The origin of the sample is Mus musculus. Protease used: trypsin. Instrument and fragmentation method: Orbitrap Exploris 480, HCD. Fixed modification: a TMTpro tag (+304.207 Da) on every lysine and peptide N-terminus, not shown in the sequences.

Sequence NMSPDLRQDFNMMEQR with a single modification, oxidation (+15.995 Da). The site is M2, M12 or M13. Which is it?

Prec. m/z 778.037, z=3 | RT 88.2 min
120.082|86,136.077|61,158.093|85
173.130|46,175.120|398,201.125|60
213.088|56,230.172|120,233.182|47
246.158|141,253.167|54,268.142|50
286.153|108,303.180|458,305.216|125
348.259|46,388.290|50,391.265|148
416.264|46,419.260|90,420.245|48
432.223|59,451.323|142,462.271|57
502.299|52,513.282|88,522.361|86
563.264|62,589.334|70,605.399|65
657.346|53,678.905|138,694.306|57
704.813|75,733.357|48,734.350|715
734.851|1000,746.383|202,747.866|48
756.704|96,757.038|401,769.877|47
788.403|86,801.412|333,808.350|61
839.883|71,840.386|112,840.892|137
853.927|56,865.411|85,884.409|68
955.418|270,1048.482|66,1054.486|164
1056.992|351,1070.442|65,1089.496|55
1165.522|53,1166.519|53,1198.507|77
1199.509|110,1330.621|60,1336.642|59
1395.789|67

The modification is on M2: NM[+15.9949]SPDLRQDFNMMEQR. Putting the modification on M2 matches y11++ at 734.350, y13++ at 840.386 and y7 at 955.418; putting it on M12 does not. M2 accounts for y11++ at 734.350, y13++ at 840.386 and y7 at 955.418, which M13 cannot do.

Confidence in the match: very high, 99%
Assignments:
y1: 175.120
y2: 303.180
y3: 432.223
y4: 563.264
y5: 694.306
y6: 808.350
y7: 955.418
y8: 1070.442
y9: 1198.507
y11++: 734.350
y13++: 840.386
b1: 419.260
b5: 865.411
y1-NH3: 158.093
y2-NH3: 286.153
b2-CH4SO: 502.299
b3-CH4SO: 589.334
b4-NH3: 733.357
b5-CH4SO: 801.412
a1: 391.265
precursor-CH4SO+++: 756.704
int(DLRQ): 513.282
Imm-F: 120.082
intact tag: 305.216
y11++ isotope: 734.851
y13++ isotope: 840.892
y9 isotope: 1199.509